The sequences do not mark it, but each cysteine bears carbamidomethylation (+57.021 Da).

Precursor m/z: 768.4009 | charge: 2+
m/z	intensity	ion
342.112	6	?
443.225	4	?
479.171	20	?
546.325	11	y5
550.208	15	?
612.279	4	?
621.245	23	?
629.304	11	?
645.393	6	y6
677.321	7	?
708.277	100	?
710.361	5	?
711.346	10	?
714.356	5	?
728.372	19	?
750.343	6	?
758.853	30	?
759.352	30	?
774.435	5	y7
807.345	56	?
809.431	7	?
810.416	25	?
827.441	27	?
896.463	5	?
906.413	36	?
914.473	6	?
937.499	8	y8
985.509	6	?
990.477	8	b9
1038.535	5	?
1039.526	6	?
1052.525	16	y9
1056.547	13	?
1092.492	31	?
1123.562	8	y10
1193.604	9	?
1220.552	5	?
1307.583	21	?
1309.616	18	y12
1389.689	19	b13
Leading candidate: IIDAADYEVSQAIK (99%)
Modifications: none
Chemical formula: C68H110N16O24
Precursor mass error: -0.4 ppm
Bonds covered: 8 of 13
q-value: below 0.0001
Protein's organism: Staphylococcus aureus
Observed mass: 1534.787 Da

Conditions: Species of origin: Staphylococcus aureus. Recorded for this sample: strain: USA300 JE2; material: cells; medium: tryptic soy agar with 100 mM MgCl2; time: 24 h growth; extract: streptavidin enrichment of probe-labelled proteins. Digestion was done with trypsin. Fragment spectra were generated by CID and measured on LTQ Orbitrap.